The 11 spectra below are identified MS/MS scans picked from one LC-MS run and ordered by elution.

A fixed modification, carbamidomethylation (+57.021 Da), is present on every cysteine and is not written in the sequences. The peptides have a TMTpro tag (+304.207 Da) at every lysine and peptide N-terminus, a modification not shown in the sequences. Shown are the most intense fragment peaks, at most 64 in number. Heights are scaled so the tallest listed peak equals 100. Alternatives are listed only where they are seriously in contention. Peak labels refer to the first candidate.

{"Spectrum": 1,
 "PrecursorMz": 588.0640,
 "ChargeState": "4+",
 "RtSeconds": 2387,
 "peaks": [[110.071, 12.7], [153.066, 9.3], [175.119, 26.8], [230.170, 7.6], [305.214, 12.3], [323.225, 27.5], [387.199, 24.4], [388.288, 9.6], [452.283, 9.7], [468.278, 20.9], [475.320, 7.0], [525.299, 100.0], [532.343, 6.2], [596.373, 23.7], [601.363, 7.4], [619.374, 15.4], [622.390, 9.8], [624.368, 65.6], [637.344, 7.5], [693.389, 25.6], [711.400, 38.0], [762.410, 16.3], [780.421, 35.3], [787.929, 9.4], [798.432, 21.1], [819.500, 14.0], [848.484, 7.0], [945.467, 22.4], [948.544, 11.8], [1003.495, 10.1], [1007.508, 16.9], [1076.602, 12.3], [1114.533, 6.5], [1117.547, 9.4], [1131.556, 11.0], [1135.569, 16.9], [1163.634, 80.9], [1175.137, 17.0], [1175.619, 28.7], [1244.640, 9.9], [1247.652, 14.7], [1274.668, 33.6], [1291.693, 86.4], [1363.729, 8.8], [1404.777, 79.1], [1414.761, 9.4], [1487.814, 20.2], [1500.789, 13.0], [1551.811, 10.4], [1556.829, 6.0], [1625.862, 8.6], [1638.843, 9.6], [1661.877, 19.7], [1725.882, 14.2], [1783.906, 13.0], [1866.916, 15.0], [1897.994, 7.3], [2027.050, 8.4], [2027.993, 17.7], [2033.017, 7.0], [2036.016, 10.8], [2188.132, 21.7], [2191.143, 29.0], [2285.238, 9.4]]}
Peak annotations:
y1	175.12
tag ion	305.21
y3	387.20
b1	468.28
b2	525.30
a3	596.37
b3	624.37
y8-H2O^2	637.34
b4-H2O	693.39
b4	711.40
b5-H2O	780.42
b5	798.43
y4	819.50
b6	945.47
y5	948.54
y6	1076.60
y7	1163.63
y8-NH3	1274.67
y8	1291.69
y9	1404.78
y10-CH4SO	1487.81
y10	1551.81
y11	1638.84
y12-CH4SO	1661.88
y12	1725.88
Best hit: YGVSSM[Oxidation]IQSQEKPDR
Conf.: near certain, 99%
Modifications: oxidation on M6
Precursor neutral mass: 2348.227 Da

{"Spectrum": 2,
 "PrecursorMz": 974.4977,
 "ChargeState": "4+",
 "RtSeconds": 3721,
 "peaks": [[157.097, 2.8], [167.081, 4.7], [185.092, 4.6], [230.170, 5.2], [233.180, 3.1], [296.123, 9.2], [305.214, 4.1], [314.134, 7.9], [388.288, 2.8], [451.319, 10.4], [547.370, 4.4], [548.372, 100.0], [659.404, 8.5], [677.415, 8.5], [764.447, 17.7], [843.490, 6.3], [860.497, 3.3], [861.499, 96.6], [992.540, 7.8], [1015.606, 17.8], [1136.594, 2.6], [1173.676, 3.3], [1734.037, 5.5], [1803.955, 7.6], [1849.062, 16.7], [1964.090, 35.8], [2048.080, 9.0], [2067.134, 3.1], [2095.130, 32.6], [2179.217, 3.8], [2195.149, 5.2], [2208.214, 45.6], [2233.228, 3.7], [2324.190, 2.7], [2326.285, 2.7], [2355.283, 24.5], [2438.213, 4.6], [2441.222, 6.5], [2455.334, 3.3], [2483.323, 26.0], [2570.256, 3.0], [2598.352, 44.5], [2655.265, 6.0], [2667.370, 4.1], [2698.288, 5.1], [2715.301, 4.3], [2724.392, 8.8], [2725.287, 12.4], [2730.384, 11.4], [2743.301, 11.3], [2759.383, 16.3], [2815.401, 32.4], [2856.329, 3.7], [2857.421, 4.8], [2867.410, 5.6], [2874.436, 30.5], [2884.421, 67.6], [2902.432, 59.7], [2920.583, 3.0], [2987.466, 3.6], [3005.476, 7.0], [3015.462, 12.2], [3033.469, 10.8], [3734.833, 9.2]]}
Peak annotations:
int. PS-CO	157.10
int. PS-H2O	167.08
int. PS	185.09
int. PSE-H2O	296.12
tag ion	305.21
int. PSE	314.13
y1	451.32
y2	548.37
y3-H2O	659.40
y3	677.42
y4	764.45
y5-H2O	843.49
y5	861.50
y6	992.54
b3	1015.61
y8	1136.59
b5	1173.68
b7	1734.04
b8	1849.06
b9	1964.09
a10	2067.13
b10	2095.13
b11	2208.21
b12	2355.28
b15	2759.38
Best hit: YKDSAQKDDMIFEDCGSMPSEPK
Conf.: near certain, 99%
Modifications: only the fixed ones
Precursor neutral mass: 3893.962 Da

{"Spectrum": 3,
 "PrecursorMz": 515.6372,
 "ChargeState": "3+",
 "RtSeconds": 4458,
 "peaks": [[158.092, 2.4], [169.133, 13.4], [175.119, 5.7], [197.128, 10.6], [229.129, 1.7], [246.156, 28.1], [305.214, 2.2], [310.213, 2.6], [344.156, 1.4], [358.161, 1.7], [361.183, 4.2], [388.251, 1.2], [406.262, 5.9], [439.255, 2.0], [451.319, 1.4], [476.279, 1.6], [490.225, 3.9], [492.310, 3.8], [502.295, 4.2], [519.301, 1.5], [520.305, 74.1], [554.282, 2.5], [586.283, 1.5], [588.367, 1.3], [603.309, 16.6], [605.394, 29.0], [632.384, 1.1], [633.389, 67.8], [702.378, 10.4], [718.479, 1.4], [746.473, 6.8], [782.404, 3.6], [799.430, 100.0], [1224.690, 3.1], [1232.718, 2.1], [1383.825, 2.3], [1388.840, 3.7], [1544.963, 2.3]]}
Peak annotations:
y1-NH3	158.09
int. PV-CO	169.13
y1	175.12
int. PV	197.13
y2-NH3	229.13
y2	246.16
tag ion	305.21
int. IPV	310.21
y3-NH3	344.16
int. IED	358.16
y3	361.18
b1	406.26
int. PVIE	439.26
y4	490.23
a2	492.31
b2-H2O	502.30
b2	520.31
int. PVIED	554.28
y5-NH3	586.28
y5	603.31
a3	605.39
b3	633.39
y6	702.38
a4	718.48
b4	746.47
y7-NH3	782.40
y7	799.43
Best hit: TNIIPVIEDAR
Conf.: very likely, 90%
Alternative assignments: TNIIPVLEDAR (long shot, 10%)
The I/L forms fit the peaks equally well.
Modifications: only the fixed ones
Precursor neutral mass: 1543.890 Da

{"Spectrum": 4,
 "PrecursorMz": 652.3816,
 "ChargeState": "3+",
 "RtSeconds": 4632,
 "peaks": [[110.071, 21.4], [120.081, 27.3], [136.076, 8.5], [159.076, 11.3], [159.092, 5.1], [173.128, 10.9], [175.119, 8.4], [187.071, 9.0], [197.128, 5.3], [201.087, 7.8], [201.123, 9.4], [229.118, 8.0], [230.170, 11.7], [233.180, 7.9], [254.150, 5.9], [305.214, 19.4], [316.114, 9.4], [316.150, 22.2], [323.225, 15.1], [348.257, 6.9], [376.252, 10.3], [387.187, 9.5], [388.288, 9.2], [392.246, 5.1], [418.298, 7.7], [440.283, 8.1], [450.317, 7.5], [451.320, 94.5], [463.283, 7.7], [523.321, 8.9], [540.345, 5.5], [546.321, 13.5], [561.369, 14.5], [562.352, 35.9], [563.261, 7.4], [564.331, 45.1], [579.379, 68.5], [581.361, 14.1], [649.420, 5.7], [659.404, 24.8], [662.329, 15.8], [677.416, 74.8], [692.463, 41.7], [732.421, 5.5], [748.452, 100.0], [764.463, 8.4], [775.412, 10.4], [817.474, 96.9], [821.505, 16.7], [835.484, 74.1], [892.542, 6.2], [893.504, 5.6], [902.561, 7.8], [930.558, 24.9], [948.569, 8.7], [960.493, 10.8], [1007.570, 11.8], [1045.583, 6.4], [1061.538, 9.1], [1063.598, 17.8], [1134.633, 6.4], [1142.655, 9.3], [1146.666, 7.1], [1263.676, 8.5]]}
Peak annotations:
int. AS	159.08
int. SI-CO	173.13
int. DA	187.07
int. AE	201.09
int. SI	201.12
int. ID	229.12
tag ion	305.21
int. DAE	316.11
int. SID	316.15
int. ASID	387.19
b1	392.25
y1	451.32
b2	463.28
b3-H2O	546.32
y2-H2O	561.37
y2-NH3	562.35
b3	564.33
y2	579.38
a4	649.42
b4-H2O	659.40
b4	677.42
y3	692.46
b5	748.45
b6-H2O	817.47
y4	821.51
b6	835.48
y5	892.54
b7-H2O	930.56
b7	948.57
y6	1007.57
b8-H2O	1045.58
b8	1063.60
b9	1134.63
b10	1263.68
Best hit: SATLASIDAELQK
Conf.: near certain, 99%
Modifications: only the fixed ones
Precursor neutral mass: 1954.123 Da

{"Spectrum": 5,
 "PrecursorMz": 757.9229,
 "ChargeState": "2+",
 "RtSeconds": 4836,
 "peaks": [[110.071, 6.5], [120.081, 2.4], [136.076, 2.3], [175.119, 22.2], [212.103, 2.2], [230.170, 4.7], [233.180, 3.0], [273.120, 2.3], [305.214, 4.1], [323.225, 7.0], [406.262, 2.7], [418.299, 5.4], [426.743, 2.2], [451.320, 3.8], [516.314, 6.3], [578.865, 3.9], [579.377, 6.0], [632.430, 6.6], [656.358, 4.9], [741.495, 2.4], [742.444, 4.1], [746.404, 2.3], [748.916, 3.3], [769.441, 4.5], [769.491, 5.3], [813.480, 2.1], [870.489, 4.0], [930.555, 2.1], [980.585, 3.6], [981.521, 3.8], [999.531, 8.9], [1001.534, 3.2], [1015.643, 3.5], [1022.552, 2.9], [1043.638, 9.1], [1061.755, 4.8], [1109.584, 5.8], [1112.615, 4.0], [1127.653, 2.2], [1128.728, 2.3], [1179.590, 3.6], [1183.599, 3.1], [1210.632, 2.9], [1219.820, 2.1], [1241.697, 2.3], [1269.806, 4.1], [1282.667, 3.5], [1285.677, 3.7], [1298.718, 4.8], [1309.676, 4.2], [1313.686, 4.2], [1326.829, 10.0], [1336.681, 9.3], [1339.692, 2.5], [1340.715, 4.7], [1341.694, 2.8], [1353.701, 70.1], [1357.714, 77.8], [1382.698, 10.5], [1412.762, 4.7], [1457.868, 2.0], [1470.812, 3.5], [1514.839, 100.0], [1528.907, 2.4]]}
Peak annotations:
immonium Y	136.08
y1	175.12
y2-NH3	273.12
tag ion	305.21
b1	406.26
y4	516.31
b3	656.36
y6	746.40
parent-H2O^2	748.92
b4	769.44
b5	870.49
b6-H2O	981.52
b6	999.53
y8	1022.55
y9	1109.58
b7	1112.62
b9	1340.72
parent	1514.84
Best hit: TSYLTELIDR
Conf.: near certain, 99%
Modifications: only the fixed ones
Precursor neutral mass: 1513.831 Da

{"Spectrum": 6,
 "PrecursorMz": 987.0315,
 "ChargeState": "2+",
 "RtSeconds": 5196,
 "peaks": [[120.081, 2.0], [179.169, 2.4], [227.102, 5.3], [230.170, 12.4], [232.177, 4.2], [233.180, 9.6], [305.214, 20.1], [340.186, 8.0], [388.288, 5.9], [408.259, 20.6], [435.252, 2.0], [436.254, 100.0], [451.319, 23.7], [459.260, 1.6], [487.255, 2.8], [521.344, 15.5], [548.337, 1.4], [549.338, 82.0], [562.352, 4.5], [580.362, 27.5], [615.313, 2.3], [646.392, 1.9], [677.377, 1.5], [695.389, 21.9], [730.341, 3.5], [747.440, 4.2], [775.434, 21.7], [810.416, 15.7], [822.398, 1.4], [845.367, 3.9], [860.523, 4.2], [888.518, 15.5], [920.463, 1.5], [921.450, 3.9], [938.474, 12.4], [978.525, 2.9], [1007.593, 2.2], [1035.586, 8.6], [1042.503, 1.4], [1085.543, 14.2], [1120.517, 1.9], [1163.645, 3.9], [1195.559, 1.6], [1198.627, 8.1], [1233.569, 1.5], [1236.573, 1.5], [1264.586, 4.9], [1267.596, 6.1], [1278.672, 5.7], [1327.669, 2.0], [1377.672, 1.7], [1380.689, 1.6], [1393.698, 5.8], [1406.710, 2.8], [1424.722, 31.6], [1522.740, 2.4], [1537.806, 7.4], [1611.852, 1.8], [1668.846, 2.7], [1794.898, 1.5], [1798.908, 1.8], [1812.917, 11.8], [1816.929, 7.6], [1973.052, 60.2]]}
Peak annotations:
immonium F	120.08
int. PE	227.10
tag ion	305.21
int. LPE	340.19
a1	408.26
b1	436.25
y1	451.32
int. PELF	487.26
a2	521.34
b2	549.34
y2-H2O	562.35
y2	580.36
int. PELFQ	615.31
b3	646.39
y3-H2O	677.38
y3	695.39
int. PELFQD	730.34
a4	747.44
b4	775.43
y4	810.42
a5	860.52
b5	888.52
y5-H2O	920.46
y5-NH3	921.45
y5	938.47
parent-NH3^2	978.53
a6	1007.59
b6	1035.59
y6	1085.54
b7	1163.65
y7	1198.63
b8	1278.67
y8	1327.67
b9	1393.70
y9-H2O	1406.71
y9	1424.72
b10	1522.74
y10	1537.81
parent	1973.05
Best hit: MLPELFQDDEK
Conf.: near certain, 99%
Modifications: only the fixed ones
Precursor neutral mass: 1972.048 Da

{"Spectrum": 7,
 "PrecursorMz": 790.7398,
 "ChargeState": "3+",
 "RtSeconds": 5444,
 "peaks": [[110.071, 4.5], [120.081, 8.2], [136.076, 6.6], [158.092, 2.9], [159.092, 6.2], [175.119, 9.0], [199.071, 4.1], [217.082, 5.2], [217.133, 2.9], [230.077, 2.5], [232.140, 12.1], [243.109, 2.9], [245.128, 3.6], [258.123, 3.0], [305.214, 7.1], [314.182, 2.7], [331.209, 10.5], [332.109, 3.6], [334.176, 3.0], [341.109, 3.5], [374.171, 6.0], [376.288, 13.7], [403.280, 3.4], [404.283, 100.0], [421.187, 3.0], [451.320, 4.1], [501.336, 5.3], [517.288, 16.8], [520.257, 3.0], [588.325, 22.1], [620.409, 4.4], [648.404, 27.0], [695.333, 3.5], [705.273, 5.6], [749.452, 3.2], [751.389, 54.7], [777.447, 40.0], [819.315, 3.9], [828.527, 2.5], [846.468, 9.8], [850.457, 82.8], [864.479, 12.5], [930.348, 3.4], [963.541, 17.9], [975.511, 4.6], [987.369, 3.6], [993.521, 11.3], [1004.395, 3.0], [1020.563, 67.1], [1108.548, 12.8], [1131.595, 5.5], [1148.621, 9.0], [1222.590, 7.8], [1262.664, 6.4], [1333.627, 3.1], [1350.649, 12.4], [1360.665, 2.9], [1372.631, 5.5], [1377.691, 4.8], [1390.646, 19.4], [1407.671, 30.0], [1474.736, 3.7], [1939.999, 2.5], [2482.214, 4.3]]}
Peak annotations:
immonium F	120.08
immonium Y	136.08
y1-NH3	158.09
immonium W	159.09
y1	175.12
int. ES-H2O	199.07
int. ES	217.08
int. PF-CO	217.13
int. DN	230.08
y2	232.14
int. NQ	243.11
int. PF	245.13
int. AW	258.12
tag ion	305.21
y3-NH3	314.18
y3	331.21
int. SED	332.11
int. VYA	334.18
int. PFE	374.17
a1	376.29
b1	404.28
int. YAW	421.19
b2	501.34
y4	517.29
int. VYAW	520.26
y5	588.33
a3	620.41
b3	648.40
int. PFESED	705.27
a4	749.45
y6	751.39
b4	777.45
b5-H2O	846.47
y7	850.46
b5	864.48
y8	963.54
b6-H2O	975.51
b6	993.52
y9	1020.56
b7	1108.55
y10-NH3	1131.60
y10	1148.62
b8	1222.59
y11	1262.66
b9-NH3	1333.63
b9	1350.65
y12-NH3	1360.67
y12	1377.69
b10-NH3	1390.65
b10	1407.67
Best hit: VPFESEDNQGIVYAWVGR
Conf.: near certain, 99%
Modifications: only the fixed ones
Precursor neutral mass: 2369.198 Da

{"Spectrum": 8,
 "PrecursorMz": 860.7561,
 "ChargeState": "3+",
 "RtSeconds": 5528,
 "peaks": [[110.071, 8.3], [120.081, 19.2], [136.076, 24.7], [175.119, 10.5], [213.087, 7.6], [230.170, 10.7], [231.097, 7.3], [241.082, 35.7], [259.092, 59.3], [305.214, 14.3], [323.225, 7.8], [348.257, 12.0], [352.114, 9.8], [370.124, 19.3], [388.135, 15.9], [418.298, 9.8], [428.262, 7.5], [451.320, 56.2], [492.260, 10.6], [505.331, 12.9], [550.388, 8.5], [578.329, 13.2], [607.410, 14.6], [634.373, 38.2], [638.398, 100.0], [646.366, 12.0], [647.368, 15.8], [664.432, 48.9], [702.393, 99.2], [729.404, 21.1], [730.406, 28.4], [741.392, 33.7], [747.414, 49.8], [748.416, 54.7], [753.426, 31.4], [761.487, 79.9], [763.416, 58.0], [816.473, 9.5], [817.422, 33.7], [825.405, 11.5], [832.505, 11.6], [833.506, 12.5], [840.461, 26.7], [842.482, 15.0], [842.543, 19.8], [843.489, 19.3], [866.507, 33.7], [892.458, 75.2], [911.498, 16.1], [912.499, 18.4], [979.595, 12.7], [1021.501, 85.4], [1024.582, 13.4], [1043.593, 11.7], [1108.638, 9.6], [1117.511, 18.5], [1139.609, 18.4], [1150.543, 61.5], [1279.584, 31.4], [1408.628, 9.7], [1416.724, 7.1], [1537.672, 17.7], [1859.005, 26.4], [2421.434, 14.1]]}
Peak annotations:
y1	175.12
tag ion	305.21
int. EEE-H2O	370.12
int. EEE	388.14
y4-CH4SO	428.26
y4	492.26
b2	505.33
b3	634.37
y6-CH4SO	638.40
y6	702.39
y7-CH4SO	753.43
b4	763.42
y7	817.42
y8-CH4SO	866.51
b5	892.46
y8-H2O	912.50
y9-CH4SO	979.60
b6	1021.50
y9	1043.59
y10-CH4SO	1108.64
b7	1150.54
b8	1279.58
b9	1408.63
b10	1537.67
Best hit: SLEEEEEEEEILDPLGIM[Oxidation]R
Conf.: near certain, 99%
Modifications: oxidation on M18
Precursor neutral mass: 2579.246 Da

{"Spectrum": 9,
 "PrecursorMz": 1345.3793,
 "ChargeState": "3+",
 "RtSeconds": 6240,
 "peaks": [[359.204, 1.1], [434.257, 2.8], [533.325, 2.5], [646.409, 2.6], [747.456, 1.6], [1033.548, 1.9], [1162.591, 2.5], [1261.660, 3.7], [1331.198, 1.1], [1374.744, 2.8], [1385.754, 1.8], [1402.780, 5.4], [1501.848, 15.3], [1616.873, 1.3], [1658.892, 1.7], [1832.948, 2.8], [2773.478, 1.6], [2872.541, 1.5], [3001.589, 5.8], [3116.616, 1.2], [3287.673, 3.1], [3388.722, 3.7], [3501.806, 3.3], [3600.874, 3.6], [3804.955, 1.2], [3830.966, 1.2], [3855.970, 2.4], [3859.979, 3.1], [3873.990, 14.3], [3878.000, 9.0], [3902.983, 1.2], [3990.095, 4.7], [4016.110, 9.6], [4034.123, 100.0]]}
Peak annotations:
y3	359.20
b1	434.26
b2	533.33
b3	646.41
b4	747.46
b7	1033.55
b8	1162.59
b9	1261.66
b10	1374.74
y13-NH3	1385.75
y13	1402.78
y14	1501.85
y15	1616.87
b13	1658.89
y17	1832.95
y26	2773.48
y27	2872.54
y28	3001.59
y29	3116.62
y31	3287.67
y32	3388.72
y33	3501.81
y34	3600.87
parent	4034.12
Best hit: EVLTGNDEVIGQVLSTLESEDVPYTAALTAVRPSR
Conf.: very likely, 90%
Modifications: only the fixed ones
Precursor neutral mass: 4033.116 Da

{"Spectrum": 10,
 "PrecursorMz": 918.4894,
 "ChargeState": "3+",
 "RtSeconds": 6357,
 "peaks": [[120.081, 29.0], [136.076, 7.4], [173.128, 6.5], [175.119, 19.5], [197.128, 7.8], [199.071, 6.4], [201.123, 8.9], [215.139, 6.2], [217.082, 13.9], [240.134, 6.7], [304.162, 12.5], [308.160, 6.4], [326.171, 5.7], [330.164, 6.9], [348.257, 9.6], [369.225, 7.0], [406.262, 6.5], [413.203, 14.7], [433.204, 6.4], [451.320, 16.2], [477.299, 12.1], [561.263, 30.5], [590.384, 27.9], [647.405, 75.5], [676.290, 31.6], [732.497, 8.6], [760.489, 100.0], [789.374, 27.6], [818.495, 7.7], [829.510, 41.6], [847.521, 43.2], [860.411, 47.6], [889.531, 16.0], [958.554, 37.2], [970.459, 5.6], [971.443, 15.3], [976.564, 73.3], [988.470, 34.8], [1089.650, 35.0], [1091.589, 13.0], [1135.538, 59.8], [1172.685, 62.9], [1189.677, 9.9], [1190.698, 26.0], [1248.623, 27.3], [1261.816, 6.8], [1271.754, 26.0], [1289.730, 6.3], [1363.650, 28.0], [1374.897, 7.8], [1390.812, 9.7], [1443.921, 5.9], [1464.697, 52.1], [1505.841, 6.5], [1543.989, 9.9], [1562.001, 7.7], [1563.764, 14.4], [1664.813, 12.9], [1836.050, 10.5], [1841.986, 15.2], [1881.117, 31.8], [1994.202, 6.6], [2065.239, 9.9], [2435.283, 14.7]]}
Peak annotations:
immonium F	120.08
int. IS-CO	173.13
y1	175.12
int. LT-H2O	197.13
int. SE-H2O	199.07
int. IS	201.12
int. LT	215.14
int. SE	217.08
y2	304.16
int. ISE	330.16
b1	406.26
y3	433.20
b2	477.30
y4	561.26
b3	590.38
b4	647.41
y5	676.29
a5	732.50
b5	760.49
y6	789.37
b6-H2O	829.51
b6	847.52
y7	860.41
b7-H2O	958.55
y8-H2O	970.46
y8-NH3	971.44
b7	976.56
y8	988.47
b8	1089.65
y9	1135.54
b9-H2O	1172.69
b9	1190.70
y10	1248.62
b10-H2O	1271.75
y11	1363.65
b11	1390.81
y12	1464.70
b12	1505.84
y13	1563.76
y14	1664.81
Best hit: TALGISELTVTDLFQAIDQEER
Conf.: near certain, 99%
Modifications: only the fixed ones
Precursor neutral mass: 2752.446 Da

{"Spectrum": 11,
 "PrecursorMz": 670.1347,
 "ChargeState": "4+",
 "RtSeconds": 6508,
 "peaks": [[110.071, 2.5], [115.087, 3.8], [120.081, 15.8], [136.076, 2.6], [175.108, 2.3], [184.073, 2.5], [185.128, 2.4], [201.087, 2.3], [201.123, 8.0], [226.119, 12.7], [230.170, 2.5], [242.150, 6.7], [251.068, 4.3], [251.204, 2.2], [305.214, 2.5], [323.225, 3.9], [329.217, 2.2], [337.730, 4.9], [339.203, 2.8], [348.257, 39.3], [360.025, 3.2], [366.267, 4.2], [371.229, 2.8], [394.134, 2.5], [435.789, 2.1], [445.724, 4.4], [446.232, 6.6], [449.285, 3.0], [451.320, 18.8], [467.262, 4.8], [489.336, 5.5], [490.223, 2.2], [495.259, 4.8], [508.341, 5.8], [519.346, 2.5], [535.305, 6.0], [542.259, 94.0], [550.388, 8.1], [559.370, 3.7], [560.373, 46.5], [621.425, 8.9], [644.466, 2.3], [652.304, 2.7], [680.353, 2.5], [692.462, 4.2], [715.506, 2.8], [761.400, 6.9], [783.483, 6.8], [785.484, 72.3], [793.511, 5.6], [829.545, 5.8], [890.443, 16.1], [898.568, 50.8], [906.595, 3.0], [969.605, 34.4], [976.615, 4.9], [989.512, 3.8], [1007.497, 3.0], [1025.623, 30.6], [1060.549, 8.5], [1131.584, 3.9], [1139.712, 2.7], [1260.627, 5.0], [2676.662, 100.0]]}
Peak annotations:
tag ion	305.21
y1	451.32
b2	535.31
y2	550.39
y3	621.43
y4	692.46
b4	761.40
y5	793.51
b5	890.44
y6	906.60
b6	989.51
b7	1060.55
b8	1131.58
b9	1260.63
Best hit: ETPEEVAAEVLAEVITAAVK
Conf.: very likely, 90%
Modifications: only the fixed ones
Precursor neutral mass: 2676.510 Da

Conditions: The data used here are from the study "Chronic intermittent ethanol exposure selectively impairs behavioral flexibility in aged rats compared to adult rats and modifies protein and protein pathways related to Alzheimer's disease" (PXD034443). The biological source of the sample is Rattus norvegicus. Conditions of this sample: material: hippocampus; time: aged (70 weeks old at start); tmt mix: ethanol gavage and water gavage rats; fraction: 2. Proteins were digested with trypsin. The peptides were measured on Q Exactive HF.